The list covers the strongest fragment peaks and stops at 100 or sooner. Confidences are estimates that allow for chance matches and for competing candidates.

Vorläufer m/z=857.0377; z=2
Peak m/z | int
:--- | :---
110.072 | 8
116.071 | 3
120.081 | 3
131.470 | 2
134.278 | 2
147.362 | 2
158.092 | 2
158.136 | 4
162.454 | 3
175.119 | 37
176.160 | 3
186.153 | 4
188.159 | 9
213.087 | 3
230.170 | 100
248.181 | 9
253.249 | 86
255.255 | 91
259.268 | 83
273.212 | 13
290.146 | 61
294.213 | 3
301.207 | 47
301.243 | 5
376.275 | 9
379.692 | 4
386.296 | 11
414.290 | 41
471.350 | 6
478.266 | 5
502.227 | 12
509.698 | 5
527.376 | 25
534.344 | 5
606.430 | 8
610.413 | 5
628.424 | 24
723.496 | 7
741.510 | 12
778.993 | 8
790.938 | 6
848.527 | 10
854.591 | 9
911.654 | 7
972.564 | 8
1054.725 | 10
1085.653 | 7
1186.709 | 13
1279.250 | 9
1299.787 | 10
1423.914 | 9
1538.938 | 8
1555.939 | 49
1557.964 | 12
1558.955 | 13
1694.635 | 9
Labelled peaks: no ion series assigned
Candidate: not identified
Precursor neutral mass: 1712.061 Da

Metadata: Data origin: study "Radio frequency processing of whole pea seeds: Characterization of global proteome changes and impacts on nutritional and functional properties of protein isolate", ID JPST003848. The sample analysed here came from Lathyrus oleraceus subsp. oleraceus. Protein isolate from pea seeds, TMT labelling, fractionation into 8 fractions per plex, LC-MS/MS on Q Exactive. Sample conditions: material: seed protein isolate. Digestion enzyme: trypsin. Spectrometer: Q Exactive.